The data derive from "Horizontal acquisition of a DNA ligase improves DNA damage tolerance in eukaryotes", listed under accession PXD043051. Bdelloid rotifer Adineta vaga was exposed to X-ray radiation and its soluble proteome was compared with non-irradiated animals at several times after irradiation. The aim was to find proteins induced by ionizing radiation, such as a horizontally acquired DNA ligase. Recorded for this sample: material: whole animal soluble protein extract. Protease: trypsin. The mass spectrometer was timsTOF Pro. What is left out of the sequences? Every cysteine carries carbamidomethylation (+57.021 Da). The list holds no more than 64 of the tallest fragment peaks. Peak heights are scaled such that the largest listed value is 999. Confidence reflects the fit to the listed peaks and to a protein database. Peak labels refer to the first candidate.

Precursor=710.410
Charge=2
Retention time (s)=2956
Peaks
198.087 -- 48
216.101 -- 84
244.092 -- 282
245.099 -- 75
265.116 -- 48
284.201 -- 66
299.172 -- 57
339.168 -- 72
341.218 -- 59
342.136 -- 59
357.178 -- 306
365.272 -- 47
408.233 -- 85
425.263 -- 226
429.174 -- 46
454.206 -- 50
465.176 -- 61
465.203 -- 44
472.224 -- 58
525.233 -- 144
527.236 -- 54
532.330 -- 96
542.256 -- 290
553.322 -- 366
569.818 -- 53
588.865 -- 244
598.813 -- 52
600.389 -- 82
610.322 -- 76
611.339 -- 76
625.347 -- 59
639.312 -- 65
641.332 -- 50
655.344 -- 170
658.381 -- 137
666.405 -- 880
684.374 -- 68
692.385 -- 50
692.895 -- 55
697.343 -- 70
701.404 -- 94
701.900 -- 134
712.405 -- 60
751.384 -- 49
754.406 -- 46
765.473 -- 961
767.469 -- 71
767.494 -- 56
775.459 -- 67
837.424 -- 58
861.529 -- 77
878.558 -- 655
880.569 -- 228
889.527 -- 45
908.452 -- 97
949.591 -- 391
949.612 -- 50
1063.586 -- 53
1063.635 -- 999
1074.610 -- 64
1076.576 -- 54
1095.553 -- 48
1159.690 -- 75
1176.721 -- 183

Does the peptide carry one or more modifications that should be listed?
No reportable modification.

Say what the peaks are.
216.101 → a2
244.092 → b2
299.172 → int(INA)
339.168 → b3-H2O
341.218 → int(VIQ)
357.178 → b3
408.233 → y3-NH3
425.263 → y3
525.233 → b5-NH3
532.330 → y9^2+
542.256 → b5
553.322 → y4
588.865 → y10^2+
655.344 → b6
666.405 → y5
701.404 → p-H2O^2+
701.900 → p-NH3^2+
754.406 → b7
765.473 → y6
861.529 → y7-NH3
878.558 → y7
949.591 → y8
1063.635 → y9
1159.690 → y10-NH3
1176.721 → y10

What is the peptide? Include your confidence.
NEINALVIQHLR (very high, 99%)

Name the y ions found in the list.
y3, y4, y5, y6, y7, y8, y9 and y10.

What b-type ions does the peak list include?
b2, b3, b5, b6 and b7.

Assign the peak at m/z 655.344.
At m/z 655.344 the ion is b6, which denotes the first 6 residues (NEINAL), charge 1+.